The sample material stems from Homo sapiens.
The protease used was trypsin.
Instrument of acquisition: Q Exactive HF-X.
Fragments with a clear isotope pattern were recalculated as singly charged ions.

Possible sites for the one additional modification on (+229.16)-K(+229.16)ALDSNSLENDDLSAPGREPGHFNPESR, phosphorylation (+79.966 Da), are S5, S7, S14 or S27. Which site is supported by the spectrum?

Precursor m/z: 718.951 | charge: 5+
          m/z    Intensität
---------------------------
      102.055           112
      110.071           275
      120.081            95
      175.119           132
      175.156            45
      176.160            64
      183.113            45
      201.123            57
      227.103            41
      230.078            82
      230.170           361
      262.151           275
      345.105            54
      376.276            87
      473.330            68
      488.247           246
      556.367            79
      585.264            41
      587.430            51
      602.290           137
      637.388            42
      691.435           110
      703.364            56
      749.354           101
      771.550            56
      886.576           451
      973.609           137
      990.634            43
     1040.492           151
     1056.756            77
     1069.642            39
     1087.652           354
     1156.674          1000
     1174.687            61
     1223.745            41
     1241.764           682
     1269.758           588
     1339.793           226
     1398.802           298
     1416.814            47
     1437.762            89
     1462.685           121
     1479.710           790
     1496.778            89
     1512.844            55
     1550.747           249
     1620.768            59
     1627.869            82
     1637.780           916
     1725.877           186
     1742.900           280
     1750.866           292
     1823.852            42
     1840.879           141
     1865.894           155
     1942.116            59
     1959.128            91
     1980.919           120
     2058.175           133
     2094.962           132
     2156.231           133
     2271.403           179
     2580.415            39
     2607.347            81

Modification site S7, peptide (+229.16)-K(+229.16)ALDSNS(+79.97)LENDDLSAPGREPGHFNPESR. The modification must be on S7, not on S5, to fit b(5) at 973.609 and b(6) at 1087.652. The site that agrees with y(15) at 1637.780, y(16) at 1750.866 and y(17) at 1865.894 is S7 and not S14. The ions y(13) at 1479.710, y(15) at 1637.780 and y(16) at 1750.866 fit S7 and not S27.

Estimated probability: 98%
Assigned peaks: b(7)-H3PO4 (1156.674); y(15) (1637.780); y(13) (1479.710); b(8)-H3PO4 (1269.758); b(4) (886.576); whole tag (230.170); b(6) (1087.652); b(9)-H3PO4 (1398.802); y(16) (1750.866); b(12)-H3PO4 (1742.900); y(2) (262.151); immonium H (110.071); y(14) (1550.747); y(4) (488.247); y(17) (1865.894); y(9) (1040.492); b(12) (1840.879); b(5) (973.609); y(5) (602.290); y(1) (175.119); y(19) (2094.962); y(13)-NH3 (1462.685); y(18) (1980.919); immonium E (102.055); y(6) (749.354); immonium F (120.081); b(9) (1496.778); b(11)-H3PO4 (1627.869); int(ND) (230.078); b(21)-H3PO4 (2607.347); int(LS) (201.123); b(3) (771.550); b(10)-H3PO4 (1512.844); int(NDD) (345.105); b(1) (587.430); int(LS-H2O) (183.113); b(12)-NH3 (1823.852); int(EP) (227.103); b(6)-H2O (1069.642)